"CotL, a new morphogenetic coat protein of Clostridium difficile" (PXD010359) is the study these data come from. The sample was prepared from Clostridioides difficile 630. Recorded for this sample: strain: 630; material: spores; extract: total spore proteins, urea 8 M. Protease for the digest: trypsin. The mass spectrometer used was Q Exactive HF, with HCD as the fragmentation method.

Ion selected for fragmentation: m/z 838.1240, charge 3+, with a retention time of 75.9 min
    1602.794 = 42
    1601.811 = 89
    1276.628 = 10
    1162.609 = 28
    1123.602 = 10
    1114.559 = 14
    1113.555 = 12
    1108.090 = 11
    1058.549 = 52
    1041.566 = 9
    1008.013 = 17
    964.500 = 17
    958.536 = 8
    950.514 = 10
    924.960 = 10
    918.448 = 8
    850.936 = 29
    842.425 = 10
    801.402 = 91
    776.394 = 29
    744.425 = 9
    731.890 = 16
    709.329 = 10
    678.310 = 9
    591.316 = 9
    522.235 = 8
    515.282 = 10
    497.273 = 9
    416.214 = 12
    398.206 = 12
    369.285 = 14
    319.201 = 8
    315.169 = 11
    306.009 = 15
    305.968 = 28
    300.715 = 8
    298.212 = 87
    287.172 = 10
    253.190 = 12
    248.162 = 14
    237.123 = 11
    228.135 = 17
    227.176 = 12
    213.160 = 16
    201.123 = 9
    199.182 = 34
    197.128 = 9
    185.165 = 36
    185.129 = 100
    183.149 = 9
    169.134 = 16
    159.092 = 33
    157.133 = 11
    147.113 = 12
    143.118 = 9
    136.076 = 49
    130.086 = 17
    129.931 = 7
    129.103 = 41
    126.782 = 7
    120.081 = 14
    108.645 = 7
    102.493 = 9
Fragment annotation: [(147.113, "y1"), (248.162, "y2"), (319.201, "y3"), (709.329, "y7"), (950.514, "y9"), (1162.609, "y11"), (1276.628, "y12"), (1601.811, "y15"), (801.402, "y15++"), (850.936, "y16++"), (964.500, "y19++"), (1008.013, "y20++"), (1058.549, "y21++"), (1108.090, "y22++"), (185.129, "b2"), (298.212, "b3"), (129.103, "y1-H2O"), (130.086, "y1-NH3"), (842.425, "y16-NH3++"), (958.536, "b19-NH3++"), (157.133, "a2"), (169.134, "int VP-CO"), (185.165, "int LV-CO"), (197.128, "int VP"), (201.123, "int VT"), (213.160, "int LV"), (228.135, "int GGI"), (315.169, "int SGGI")]
Candidates:
#1 LALVTSGGIVPIDNPDKIESSSATK (99%)
PTMs: none
Monoisotopic mass: 2511.3432 Da
Backbone bonds with an ion: 14 of 24